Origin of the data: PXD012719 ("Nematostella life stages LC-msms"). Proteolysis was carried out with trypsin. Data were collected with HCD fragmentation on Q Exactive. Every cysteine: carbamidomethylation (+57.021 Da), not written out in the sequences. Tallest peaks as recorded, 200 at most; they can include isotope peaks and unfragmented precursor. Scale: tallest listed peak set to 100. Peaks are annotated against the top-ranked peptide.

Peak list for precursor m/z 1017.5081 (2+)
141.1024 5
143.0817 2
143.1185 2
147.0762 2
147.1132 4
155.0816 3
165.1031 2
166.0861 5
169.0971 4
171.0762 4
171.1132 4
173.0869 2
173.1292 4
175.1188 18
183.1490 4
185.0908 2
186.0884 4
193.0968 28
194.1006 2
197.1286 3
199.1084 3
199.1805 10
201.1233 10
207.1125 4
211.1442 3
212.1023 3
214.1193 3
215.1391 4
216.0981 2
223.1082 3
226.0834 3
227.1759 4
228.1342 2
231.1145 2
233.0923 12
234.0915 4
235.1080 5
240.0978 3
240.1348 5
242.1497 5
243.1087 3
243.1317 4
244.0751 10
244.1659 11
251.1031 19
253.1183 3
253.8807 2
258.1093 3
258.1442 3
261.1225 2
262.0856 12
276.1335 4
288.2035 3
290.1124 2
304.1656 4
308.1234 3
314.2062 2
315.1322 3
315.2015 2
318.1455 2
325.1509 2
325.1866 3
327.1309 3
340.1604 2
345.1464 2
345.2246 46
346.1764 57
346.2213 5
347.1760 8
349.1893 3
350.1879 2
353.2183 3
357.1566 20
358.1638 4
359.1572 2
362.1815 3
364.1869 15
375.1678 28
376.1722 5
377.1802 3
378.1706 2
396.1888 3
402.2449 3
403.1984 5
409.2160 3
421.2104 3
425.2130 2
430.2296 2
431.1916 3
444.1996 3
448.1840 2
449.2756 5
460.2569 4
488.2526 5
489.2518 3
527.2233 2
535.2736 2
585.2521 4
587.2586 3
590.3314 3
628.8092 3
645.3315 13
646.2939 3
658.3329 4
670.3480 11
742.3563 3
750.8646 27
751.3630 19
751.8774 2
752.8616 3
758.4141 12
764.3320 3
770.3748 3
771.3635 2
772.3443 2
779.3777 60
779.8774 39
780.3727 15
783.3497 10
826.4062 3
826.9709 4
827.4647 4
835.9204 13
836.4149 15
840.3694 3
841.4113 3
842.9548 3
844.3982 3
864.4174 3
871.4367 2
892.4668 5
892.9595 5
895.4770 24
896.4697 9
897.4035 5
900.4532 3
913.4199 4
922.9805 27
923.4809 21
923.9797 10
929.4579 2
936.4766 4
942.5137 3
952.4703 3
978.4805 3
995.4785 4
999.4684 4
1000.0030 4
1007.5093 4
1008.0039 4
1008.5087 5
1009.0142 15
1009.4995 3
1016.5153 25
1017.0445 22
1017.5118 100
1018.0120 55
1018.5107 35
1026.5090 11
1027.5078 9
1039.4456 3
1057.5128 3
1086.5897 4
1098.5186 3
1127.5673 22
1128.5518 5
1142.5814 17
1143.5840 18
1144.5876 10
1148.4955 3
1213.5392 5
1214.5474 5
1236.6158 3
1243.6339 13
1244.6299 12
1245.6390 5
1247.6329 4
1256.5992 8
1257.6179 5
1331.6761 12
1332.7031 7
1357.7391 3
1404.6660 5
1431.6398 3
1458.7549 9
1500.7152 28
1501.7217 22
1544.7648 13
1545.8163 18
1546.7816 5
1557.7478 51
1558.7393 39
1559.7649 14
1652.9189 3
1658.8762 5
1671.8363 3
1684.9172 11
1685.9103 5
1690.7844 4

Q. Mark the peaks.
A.
- 1017.5118: precursor 2+
- 779.3777: y14 2+
- 346.1764: b3-H2O
- 1018.0120: precursor 2+ M+1
- 1557.7478: y14
- 345.2246: y3
- 779.8774: y14 2+ M+1
- 1558.7393: y14 M+1
- 1018.5107: precursor 2+ M+2
- 1500.7152: y13
- 750.8646: y13 2+
- 895.4770: y8
- 1127.5673: y10
- 1501.7217: y13 M+1
- 251.1031: b2
- 751.3630: y13 2+ M+1
- 175.1188: y1
- 836.4149: y15 2+ M+1
- 364.1869: b3
- 780.3727: y14 2+ M+2
- 645.3315: y6
- 835.9204: y15 2+
- 233.0923: b2-H2O
- 758.4141: y7
- 1026.5090: y9
- 199.1805: internal LI-CO
- 201.1233: internal SL
- 1027.5078: y9 M+1
- 1256.5992: y11
- 347.1760: b3-H2O M+1
- 892.4668: y16 2+
- 460.2569: y4
- 227.1759: internal LI
- 173.1292: internal SL-CO
- 171.1132: internal IG
- 186.0884: internal NA
- 155.0816: internal GP
- 1009.4995: y9-NH3
- 223.1082: a2
- 431.1916: internal GPFE
- 770.3748: y14-H2O 2+
- 628.8092: y11 2+
- 742.3563: y13-NH3 2+
- 288.2035: y2
- 314.2062: internal SLI
- 228.1342: internal LN
- 143.1185: internal IG-CO

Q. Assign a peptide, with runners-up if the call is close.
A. YSLIGPFETMHLNADGIR (confidence 99%)

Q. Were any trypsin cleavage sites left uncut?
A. No.

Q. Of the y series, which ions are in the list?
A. y1, y2, y3, y4, y6, y7, y8, y9, y10, y11, y13, y14, y15 and y16.

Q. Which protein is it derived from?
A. Lambda-crystallin homolog (NEMVEDRAFT_v1g168735, A7SBT1), residues 236 to 253.